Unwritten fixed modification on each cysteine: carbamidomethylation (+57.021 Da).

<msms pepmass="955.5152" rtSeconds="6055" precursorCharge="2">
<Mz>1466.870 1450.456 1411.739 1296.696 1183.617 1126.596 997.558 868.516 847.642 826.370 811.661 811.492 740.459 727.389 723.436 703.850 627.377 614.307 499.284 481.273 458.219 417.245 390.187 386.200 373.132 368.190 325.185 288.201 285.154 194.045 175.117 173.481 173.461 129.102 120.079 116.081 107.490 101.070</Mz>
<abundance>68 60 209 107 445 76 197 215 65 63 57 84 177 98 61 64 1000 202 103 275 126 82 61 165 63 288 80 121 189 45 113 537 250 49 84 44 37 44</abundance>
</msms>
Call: (+43.01)-IQTLDLGEEGAIPLEIR, probability 90%
Formula: C83H140N22O29
Theoretical neutral mass: 1909.0157 Da
Matched intensity: 75%
Bond coverage: 14 of 16
Source protein: Methanethiol oxidase (H4Q32_017369, A0ABQ8LWP1)
Location: 227-243
Species: Labeo rohita
Order not fixed by the main ion series: I1-Q2, P13-L14
Assigned peaks:
* 101.070 = immonium Q
* 129.102 = a(1)
* 175.117 = y(1)
* 285.154 = b(2)
* 288.201 = y(2)
* 368.190 = b(3)-H2O
* 373.132 = GEEG internal
* 386.200 = b(3)
* 417.245 = y(3)
* 458.219 = QTLD internal
* 481.273 = b(4)-H2O
* 499.284 = b(4)
* 614.307 = b(5)
* 627.377 = y(5)
* 723.436 = y(6)-NH3
* 727.389 = b(6)
* 740.459 = y(6)
* 811.492 = y(7)
* 868.516 = y(8)
* 997.558 = y(9)
* 1126.596 = y(10)
* 1183.617 = y(11)
* 1296.696 = y(12)
* 1411.739 = y(13)

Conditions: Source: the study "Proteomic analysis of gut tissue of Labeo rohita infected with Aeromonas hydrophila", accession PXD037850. Sampled organism(s): Labeo rohita. Sample details: material: intestine tissue; treatment: vehicle (PBS injection); time: 48 hours post infection. Cleaved with trypsin. The peptide ions were fragmented by HCD; the mass spectrometer was Orbitrap Fusion.